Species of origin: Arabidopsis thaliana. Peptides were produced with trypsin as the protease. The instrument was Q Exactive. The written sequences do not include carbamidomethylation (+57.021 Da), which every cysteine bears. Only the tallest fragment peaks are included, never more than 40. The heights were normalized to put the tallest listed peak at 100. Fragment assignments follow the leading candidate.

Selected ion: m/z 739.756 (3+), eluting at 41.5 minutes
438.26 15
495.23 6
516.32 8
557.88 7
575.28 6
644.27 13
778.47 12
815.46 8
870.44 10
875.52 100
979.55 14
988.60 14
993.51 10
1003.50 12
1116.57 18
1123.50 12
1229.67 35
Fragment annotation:
y(7)^2+	438.26
y(4)	516.32
y(6)	778.47
y(13)^2+	815.46
b(7)-H2O	870.44
y(7)	875.52
y(8)	988.60
b(8)	1003.50
b(9)	1116.57
b(10)	1229.67
Top candidate: LFVLDYHDLLLPYVNKVR
Certainty: 90%
Elemental formula: C107H165N25O26
Calculated mass: 2216.2358 Da
Share of listed intensity explained: 77%
Precursor neutral mass: 2216.246 Da